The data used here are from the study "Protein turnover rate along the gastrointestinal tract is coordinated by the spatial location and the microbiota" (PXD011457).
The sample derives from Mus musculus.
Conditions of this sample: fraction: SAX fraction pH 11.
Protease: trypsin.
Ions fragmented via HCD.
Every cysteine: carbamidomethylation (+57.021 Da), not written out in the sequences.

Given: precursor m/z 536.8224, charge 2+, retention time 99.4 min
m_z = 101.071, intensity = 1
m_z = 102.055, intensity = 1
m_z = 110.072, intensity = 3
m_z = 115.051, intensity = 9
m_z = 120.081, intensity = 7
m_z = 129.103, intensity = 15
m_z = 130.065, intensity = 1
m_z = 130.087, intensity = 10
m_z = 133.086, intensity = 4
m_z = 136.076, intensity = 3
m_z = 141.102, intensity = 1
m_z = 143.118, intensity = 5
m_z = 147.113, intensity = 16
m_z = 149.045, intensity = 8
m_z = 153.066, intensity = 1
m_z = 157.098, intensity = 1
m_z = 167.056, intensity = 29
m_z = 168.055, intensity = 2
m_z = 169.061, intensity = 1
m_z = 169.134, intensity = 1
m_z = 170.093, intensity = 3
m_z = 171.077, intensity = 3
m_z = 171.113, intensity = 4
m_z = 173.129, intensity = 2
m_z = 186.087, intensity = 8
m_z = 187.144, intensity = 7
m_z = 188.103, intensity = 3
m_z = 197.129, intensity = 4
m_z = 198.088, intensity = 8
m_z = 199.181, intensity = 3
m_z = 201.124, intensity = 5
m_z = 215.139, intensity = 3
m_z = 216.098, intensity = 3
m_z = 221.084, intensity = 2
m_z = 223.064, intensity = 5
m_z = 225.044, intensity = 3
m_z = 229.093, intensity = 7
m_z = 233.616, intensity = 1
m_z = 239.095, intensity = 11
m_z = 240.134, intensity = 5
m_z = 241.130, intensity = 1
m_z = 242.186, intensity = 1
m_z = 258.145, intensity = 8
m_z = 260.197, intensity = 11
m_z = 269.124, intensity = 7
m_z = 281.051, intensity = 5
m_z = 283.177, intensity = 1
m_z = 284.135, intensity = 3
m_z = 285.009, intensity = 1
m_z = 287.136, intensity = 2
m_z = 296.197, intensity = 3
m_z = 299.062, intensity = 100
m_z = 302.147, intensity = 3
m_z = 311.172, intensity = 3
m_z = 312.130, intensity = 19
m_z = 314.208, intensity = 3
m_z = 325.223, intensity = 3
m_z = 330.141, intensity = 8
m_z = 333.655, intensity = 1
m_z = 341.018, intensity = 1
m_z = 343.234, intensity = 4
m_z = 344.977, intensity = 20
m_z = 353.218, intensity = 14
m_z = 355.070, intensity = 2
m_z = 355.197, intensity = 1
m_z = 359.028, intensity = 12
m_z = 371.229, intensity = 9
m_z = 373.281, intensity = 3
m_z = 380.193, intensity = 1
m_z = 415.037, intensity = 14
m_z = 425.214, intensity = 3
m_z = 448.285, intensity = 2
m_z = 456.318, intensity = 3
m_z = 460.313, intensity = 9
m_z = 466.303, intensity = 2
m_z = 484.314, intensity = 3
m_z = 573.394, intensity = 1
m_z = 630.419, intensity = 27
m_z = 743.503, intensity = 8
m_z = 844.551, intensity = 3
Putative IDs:
1) (+43.01)-ANTIGISLIK, probability 0.90
Formula: C47H85N13O15
Theoretical neutral mass: 1071.6288 Da
Matched intensity: 34%
Bonds covered: 9 of 9
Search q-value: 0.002
From protein: Glycerol-3-phosphate dehydrogenase [NAD(+)], cytoplasmic (Gpd1, P13707)
Protein positions: 111-120
Protein's organism: Mus musculus
Neutral mass: 1071.630 Da
Residues the ladder does not order: none
Annotated peaks: {"b1": 115.051, "y1-H2O": 129.103, "y1-NH3": 130.087, "y1": 147.113, "b2": 229.093, "internal-GIS-H2O": 240.134, "y2-H2O": 242.186, "internal-GIS": 258.145, "y2": 260.197, "internal-ISL-H2O": 296.197, "a3": 302.147, "b3-H2O": 312.130, "internal-ISL": 314.208, "b3": 330.141, "internal-IGIS": 371.229, "y3": 373.281, "b4-H2O": 425.214, "y4": 460.313, "y5": 573.394, "y6": 630.419, "y7": 743.503, "y8": 844.551}